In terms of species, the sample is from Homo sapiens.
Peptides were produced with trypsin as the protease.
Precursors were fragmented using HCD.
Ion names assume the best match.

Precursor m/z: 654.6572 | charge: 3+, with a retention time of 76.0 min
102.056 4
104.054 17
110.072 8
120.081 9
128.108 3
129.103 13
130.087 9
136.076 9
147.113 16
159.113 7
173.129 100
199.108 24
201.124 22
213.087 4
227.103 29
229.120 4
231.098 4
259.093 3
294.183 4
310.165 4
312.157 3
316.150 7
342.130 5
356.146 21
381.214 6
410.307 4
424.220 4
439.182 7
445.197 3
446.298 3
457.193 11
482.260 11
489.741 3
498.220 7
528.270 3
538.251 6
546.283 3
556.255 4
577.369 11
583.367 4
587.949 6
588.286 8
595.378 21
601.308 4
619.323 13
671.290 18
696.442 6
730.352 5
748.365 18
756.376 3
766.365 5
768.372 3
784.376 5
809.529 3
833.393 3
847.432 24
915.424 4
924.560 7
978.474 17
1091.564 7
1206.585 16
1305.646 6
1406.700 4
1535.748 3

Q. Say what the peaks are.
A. {"y1 +K": 147.11, "y2 +F": 294.18, "y3 +S": 381.21, "y4 +T": 482.26, "y5 +H": 619.32, "y5^2": 310.17, "y6 +E": 748.37, "y7 +V": 847.43, "y7^2": 424.22, "y8 +M": 978.47, "y8^2": 489.74, "y9 +L": 1091.56, "y9^2": 546.28, "y10 +D": 1206.59, "y11 +V": 1305.65, "y12 +T": 1406.70, "y13 +E": 1535.75, "y13^2": 768.37, "y15^3 +PE": 587.95, "b2 +SL": 201.12, "b7": 756.38, "y1-H2O": 129.10, "y1-NH3": 130.09, "y5-H2O": 601.31, "y6-H2O": 730.35, "b5-H2O": 538.25, "a2": 173.13, "internal-PE-CO": 199.11, "internal-ET-H2O": 213.09, "internal-PE": 227.10, "internal-DL": 229.12, "internal-ET": 231.10, "internal-EE": 259.09, "internal-TVD": 316.15, "internal-PEE": 356.15, "internal-ETVD": 445.20, "internal-PEET": 457.19, "internal-PEETVD": 671.29, "Imm-E": 102.06, "Imm-M": 104.05, "Imm-H": 110.07, "Imm-F": 120.08, "y15^3 13C": 588.29}

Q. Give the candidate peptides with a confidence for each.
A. SLPEETVDLMVEHTSFK
Match confidence: 0.99
Could also be: none found